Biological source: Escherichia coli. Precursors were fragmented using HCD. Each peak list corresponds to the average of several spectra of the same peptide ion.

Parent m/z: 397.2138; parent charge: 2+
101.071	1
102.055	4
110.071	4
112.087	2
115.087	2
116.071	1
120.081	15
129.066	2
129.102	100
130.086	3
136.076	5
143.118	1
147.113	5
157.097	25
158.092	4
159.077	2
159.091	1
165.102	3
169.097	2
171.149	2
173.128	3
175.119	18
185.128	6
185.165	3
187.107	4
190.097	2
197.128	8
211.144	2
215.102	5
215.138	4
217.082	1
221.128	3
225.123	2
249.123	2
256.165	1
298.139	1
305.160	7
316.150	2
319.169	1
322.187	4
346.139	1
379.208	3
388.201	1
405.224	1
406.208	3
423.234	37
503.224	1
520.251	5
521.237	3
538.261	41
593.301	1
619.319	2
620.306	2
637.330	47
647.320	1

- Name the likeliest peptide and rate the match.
  GVVDTFR
Confidence: near certain
Close rivals: none

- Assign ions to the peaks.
  112.087: Imm-R-NH3 | 120.081: Imm-F | 129.102: a2 | 157.097: b2 | 158.092: y1-NH3 | 175.119: y1 | 187.107: int. VD-CO | 215.102: int. VD | 217.082: int. DT | 221.128: int. TF-CO | 249.123: int. TF | 256.165: b3 | 298.139: int. VDT-H2O | 305.160: y2-NH3 | 316.150: int. VDT | 319.169: y5++ | 322.187: y2 | 405.224: y3-H2O | 406.208: y3-NH3 | 423.234: y3 | 520.251: y4-H2O | 521.237: y4-NH3 | 538.261: y4 | 620.306: y5-NH3 | 637.330: y5